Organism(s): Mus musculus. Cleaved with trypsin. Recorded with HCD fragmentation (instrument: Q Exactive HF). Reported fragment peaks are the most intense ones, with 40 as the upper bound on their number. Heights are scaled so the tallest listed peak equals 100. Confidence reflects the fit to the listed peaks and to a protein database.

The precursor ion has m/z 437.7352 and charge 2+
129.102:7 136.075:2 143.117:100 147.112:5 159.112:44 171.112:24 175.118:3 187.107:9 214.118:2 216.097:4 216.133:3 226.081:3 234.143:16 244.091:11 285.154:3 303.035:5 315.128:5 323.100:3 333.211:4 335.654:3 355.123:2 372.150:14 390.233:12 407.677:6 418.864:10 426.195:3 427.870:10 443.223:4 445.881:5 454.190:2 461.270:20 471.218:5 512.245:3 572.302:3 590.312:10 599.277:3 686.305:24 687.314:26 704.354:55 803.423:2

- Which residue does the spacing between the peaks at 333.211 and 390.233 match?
  The residue matching the gap of 57.022 is glycine (G), residue mass 57.021.

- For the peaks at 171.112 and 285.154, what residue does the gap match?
  The spacing comes out at 114.042. That corresponds to asparagine (N), residue mass 114.043.

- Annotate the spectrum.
  m/z 129.102: y(1)-H2O
m/z 143.117: a(2)
m/z 147.112: y(1)
m/z 171.112: b(2)
m/z 187.107: y(4)-NH3²⁺
m/z 214.118: internal VN
m/z 216.097: internal NE-CO
m/z 216.133: y(2)-H2O
m/z 226.081: internal NE-H2O
m/z 234.143: y(2)
m/z 244.091: internal NE
m/z 285.154: b(3)
m/z 315.128: internal NEA
m/z 333.211: y(3)
m/z 372.150: internal NEAG
m/z 390.233: y(4)
m/z 461.270: y(5)
m/z 572.302: y(6)-H2O
m/z 590.312: y(6)
m/z 704.354: y(7)
m/z 803.423: y(8)

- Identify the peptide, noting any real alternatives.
  AVNEAGVSK
ID confidence: 99%

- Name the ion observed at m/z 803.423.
  m/z 803.423: y(8), the last 8 residues (VNEAGVSK), charge 1+.

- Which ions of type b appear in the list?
  b2 and b3.

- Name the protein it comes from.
  Titin (Ttn, A2ASS6), residues 17882 to 17890.

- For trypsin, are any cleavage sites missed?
  None were missed.